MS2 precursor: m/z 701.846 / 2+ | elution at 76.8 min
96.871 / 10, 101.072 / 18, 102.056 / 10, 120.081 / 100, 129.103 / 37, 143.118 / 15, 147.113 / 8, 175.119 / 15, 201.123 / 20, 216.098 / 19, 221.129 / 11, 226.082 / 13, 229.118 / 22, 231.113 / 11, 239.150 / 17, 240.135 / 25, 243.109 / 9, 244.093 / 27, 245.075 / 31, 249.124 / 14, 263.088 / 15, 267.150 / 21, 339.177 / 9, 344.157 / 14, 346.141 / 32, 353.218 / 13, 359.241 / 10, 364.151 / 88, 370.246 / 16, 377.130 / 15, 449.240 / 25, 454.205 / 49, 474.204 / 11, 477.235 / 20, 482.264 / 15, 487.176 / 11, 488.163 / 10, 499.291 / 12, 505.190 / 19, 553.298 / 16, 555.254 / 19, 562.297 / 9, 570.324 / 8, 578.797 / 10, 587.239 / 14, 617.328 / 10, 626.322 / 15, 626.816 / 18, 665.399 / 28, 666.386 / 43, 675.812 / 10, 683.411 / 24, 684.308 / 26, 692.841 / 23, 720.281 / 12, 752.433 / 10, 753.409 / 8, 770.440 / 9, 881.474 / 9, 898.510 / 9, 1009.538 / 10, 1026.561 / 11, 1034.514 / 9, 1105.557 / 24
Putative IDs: {"QKLEALSQQNED": "99%"}
Mods: none
Intensity explained: 41%
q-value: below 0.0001
Observed mass: 1401.677 Da
Order not shown by the fragments: Q1-L3, E11-D12
Peak labels:
- 101.072: a1
- 102.056: imm. E
- 239.150: b2-H2O
- 240.135: b2-NH3
- 245.075: y2-H2O
- 263.088: y2
- 344.157: internal-SQQ
- 353.218: b3-NH3
- 370.246: b3
- 377.130: y3
- 482.264: b4-NH3
- 487.176: y4-H2O
- 488.163: y4-NH3
- 499.291: b4
- 505.190: y4
- 553.298: b5-NH3
- 562.297: b10-NH3++
- 570.324: b5
- 626.322: b11-H2O++
- 626.816: b11-NH3++
- 665.399: b6-H2O
- 666.386: b6-NH3
- 683.411: b6
- 692.841: p-H2O++
- 720.281: y6
- 752.433: b7-H2O
- 753.409: b7-NH3
- 770.440: b7
- 881.474: b8-NH3
- 898.510: b8
- 1009.538: b9-NH3
- 1026.561: b9

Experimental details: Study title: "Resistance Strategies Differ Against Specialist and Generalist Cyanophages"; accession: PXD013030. The sample: organism: Synechococcus; treatment: cyanophage infection. For digestion, trypsin was used. For these measurements the instrument was Q Exactive and fragmentation was done by HCD.